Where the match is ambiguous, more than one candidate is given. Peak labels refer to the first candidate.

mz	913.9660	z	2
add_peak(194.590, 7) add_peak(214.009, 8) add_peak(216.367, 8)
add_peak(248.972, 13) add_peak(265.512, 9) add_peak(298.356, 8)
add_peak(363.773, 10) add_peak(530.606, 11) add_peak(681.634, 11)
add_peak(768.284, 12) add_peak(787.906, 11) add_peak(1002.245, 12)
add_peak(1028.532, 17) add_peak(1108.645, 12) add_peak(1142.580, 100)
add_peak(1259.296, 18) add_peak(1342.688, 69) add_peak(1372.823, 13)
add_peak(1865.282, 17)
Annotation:
  1028.532 y9
  1142.580 y10 +N
  1342.688 y12 +TV
Best match: AGENITVNLPNSEEAIR [0.60] or something unlisted [0.40]

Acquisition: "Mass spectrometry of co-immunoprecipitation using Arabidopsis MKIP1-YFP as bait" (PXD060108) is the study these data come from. Origin (species): Arabidopsis thaliana. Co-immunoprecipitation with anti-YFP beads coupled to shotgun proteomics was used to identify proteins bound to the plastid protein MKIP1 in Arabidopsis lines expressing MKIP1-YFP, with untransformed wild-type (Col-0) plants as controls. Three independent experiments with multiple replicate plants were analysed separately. The sample: strain: Col-0; extract: anti-YFP co-immunoprecipitate. Protease used: trypsin. Mass spectrometer: Q Exactive. Fragment peaks have been charge-reduced to 1+ wherever their charge could be determined.